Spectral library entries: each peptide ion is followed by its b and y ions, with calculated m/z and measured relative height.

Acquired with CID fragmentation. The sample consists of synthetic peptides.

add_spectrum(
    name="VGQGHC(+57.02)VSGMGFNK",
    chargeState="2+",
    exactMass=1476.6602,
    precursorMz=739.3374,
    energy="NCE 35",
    peak_mz=[1331.56, 1321.58, 1217.52, 1193.52, 1136.50, 1070.45, 1013.43, 999.44, 882.39, 839.41, 825.37, 689.80, 666.28, 661.29, 653.31, 639.27, 609.26, 597.26, 596.29, 568.75, 507.22, 500.22, 479.24, 465.25, 420.21, 413.19, 408.22, 342.18, 285.16, 261.16],
    ab=[220, 6, 480, 435, 355, 290, 616, 999, 144, 453, 270, 717, 301, 235, 760, 408, 76, 413, 170, 401, 36, 21, 325, 474, 20, 14, 99, 9, 59, 157],
    ion=["b(13)", "y(12)", "b(12)", "y(11)", "y(10)", "b(11)", "b(10)", "y(9)", "b(9)", "y(8)", "b(8)", "y(13)++", "b(13)++", "y(12)++", "y(6)", "b(6)", "b(12)++", "y(11)++", "y(5)", "y(10)++", "b(10)++", "y(9)++", "b(5)", "y(4)", "y(8)++", "b(8)++", "y(3)", "b(4)", "b(3)", "y(2)"]
)

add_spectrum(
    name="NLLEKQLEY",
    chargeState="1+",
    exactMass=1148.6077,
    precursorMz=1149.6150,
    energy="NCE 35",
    peak_mz=[1035.57, 968.54, 922.49, 839.50, 809.40, 726.41, 680.36, 598.36, 552.27, 470.26, 424.21, 341.22],
    ab=[24, 999, 145, 720, 225, 951, 401, 240, 67, 499, 34, 189],
    ion=["y(8)", "b(8)", "y(7)", "b(7)", "y(6)", "b(6)", "y(5)", "b(5)", "y(4)", "b(4)", "y(3)", "b(3)"]
)

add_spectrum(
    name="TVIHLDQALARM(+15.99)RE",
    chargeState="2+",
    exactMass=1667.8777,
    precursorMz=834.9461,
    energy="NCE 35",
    peak_mz=[1521.83, 1365.73, 1355.68, 1218.70, 1218.63, 1105.54, 1062.59, 991.56, 990.51, 878.47, 862.46, 807.44, 791.42, 784.42, 761.42, 734.89, 683.37, 679.38, 678.35, 678.34, 609.85, 609.82, 607.30, 564.35, 553.27, 495.76, 451.27, 451.20, 404.22, 314.21, 304.16],
    ab=[1, 11, 7, 86, 86, 21, 40, 249, 597, 37, 40, 116, 109, 521, 518, 53, 46, 999, 79, 79, 32, 32, 22, 123, 12, 81, 118, 118, 13, 9, 24],
    ion=["b(13)", "b(12)", "y(11)", "b(11)", "y(10)", "y(9)", "b(10)", "b(9)", "y(8)", "b(8)", "y(7)", "b(7)", "y(6)", "y(13)++", "b(13)++", "y(12)++", "b(12)++", "b(6)", "y(11)++", "y(5)", "b(11)++", "y(10)++", "y(4)", "b(5)", "y(9)++", "y(8)++", "b(4)", "y(3)", "b(7)++", "b(3)", "y(2)"]
)

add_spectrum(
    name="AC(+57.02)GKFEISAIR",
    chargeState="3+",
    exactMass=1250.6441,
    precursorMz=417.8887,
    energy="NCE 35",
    peak_mz=[964.46, 835.47, 806.39, 693.30, 688.40, 590.81, 564.26, 559.36, 539.27, 510.80, 482.73, 482.28, 447.21, 446.27, 403.70, 359.24, 347.15, 289.10, 288.20, 280.18, 232.08, 223.64, 180.12, 175.12],
    ab=[6, 15, 59, 189, 24, 291, 9, 111, 8, 999, 51, 51, 187, 580, 270, 157, 91, 22, 114, 97, 164, 63, 5, 33],
    ion=["b(9)", "y(7)", "b(7)", "b(6)", "y(6)", "y(10)++", "b(5)", "y(5)", "b(10)++", "y(9)++", "b(9)++", "y(8)++", "b(8)++", "y(4)", "b(7)++", "y(3)", "b(6)++", "b(3)", "y(2)", "y(5)++", "b(2)", "y(4)++", "y(3)++", "y(1)"]
)

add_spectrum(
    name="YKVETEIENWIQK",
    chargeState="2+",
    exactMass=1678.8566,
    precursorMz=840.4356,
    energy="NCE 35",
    peak_mz=[1533.76, 1516.80, 1405.70, 1388.71, 1292.62, 1289.64, 1160.59, 1106.54, 1059.55, 992.49, 930.50, 863.45, 817.42, 767.38, 758.90, 750.37, 703.35, 688.38, 646.81, 645.32, 621.32, 574.33, 553.77, 530.28, 520.28, 432.23, 409.21, 391.23, 388.26, 292.17, 275.17],
    ab=[153, 27, 320, 999, 194, 701, 670, 158, 370, 258, 553, 263, 562, 66, 260, 279, 27, 450, 29, 11, 91, 178, 17, 4, 147, 5, 4, 230, 118, 266, 124],
    ion=["b(12)", "y(12)", "b(11)", "y(11)", "b(10)", "y(10)", "y(9)", "b(9)", "y(8)", "b(8)", "y(7)", "b(7)", "y(6)", "b(12)++", "y(12)++", "b(6)", "b(11)++", "y(5)", "b(10)++", "y(10)++", "b(5)", "y(4)", "b(9)++", "y(8)++", "b(4)", "b(7)++", "y(6)++", "b(3)", "y(3)", "b(2)", "y(2)"]
)

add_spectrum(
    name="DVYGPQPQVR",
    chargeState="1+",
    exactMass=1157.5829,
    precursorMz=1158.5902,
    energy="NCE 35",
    peak_mz=[1043.56, 984.48, 944.49, 885.41, 781.43, 757.35, 724.41, 660.30, 627.36, 532.24, 499.30, 435.19, 378.17],
    ab=[999, 20, 36, 11, 38, 1, 25, 9, 3, 3, 40, 6, 1],
    ion=["y(9)", "b(9)", "y(8)", "b(8)", "y(7)", "b(7)", "y(6)", "b(6)", "y(5)", "b(5)", "y(4)", "b(4)", "b(3)"]
)